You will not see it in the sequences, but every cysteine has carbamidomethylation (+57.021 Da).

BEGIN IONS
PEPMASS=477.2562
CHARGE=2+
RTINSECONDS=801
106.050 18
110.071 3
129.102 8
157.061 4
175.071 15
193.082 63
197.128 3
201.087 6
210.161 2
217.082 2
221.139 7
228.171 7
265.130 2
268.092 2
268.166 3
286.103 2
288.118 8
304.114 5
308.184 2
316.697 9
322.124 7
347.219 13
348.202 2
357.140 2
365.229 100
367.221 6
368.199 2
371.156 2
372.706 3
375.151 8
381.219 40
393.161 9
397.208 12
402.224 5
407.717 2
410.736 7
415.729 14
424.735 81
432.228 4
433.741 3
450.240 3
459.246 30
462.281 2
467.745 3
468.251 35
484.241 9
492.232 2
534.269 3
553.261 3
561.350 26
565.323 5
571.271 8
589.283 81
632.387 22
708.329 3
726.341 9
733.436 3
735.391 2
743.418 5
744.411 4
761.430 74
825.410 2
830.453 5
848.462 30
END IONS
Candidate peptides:
* KVHPVAESS [0.99]
Modifications: none
Formula: C41H68N12O14
Calculated monoisotopic mass: 952.4978 Da
Precursor mass error: +0.1 ppm
Intensity explained: 87%
Order taken from the database: none
Matched peaks:
106.050	y1
110.071	immonium H
175.071	y2-H2O
193.082	y2
197.128	PV internal
201.087	AE internal
210.161	b2-H2O
217.082	ES internal
228.171	b2
268.166	PVA internal
288.118	AES internal
304.114	y3-H2O
308.184	b6-NH3^2
316.697	b6^2
322.124	y3
347.219	b3-H2O
348.202	b3-NH3
365.229	b3
372.706	b7-NH3^2
375.151	y4-H2O
381.219	b7^2
393.161	y4
397.208	PVAE internal
415.729	b8-H2O^2
424.735	b8^2
462.281	b4
468.251	parent-H2O^2
484.241	PVAES internal
492.232	y5
561.350	b5
571.271	y6-H2O
589.283	y6
632.387	b6
708.329	y7-H2O
726.341	y7
733.436	a7
743.418	b7-H2O
744.411	b7-NH3
761.430	b7
825.410	y8
830.453	b8-H2O
848.462	b8

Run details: Sample details: run type: standard. Ions fragmented via HCD. No biological sample was used; the peptides were synthesised.